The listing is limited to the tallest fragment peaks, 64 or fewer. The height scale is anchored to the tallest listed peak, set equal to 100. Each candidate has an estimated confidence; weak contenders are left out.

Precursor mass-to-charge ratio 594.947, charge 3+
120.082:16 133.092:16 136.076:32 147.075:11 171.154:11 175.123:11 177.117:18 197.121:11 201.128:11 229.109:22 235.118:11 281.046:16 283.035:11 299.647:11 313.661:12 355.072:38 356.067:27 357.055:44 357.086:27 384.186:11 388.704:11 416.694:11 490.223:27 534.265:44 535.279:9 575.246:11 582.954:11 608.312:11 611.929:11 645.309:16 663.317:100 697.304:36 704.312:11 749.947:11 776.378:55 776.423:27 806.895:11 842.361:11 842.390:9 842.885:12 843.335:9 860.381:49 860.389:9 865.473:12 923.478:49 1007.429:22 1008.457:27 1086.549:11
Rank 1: QSHC[Carbamidomethyl]IAYFLEDMIR (good)
Elemental formula: C78H119N21O23S2
Explained intensity: 41%
Backbone bonds with an ion: 5 of 13
From protein: Trematode PH-like domain-containing protein (T265_14556, A0A074Z9M6)
Position in protein: 79-92
Protein's organism: Opisthorchis viverrini
Order not fixed by the main ion series: Q1-A6, D11-R14
Ions assigned: F immonium (120.082); Y immonium (136.076); y_6^2 (388.704); y_4 (534.265); y_5-18 (645.309); y_5 (663.317); b_6 (697.304); b_7-18 (842.361); b_7-17 (843.335); b_7 (860.381); y_7 (923.478); b_8 (1007.429); y_8 (1086.549)

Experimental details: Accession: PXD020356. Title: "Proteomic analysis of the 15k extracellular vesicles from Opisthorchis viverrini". The sample was taken from Opisthorchis viverrini. Conditions of this sample: material: extracellular vesicles pelleting at 15,000 g (microvesicles); extract: EV cargo (luminal) proteins. Proteins were subjected to digestion with trypsin. Instrument of acquisition: TripleTOF 6600.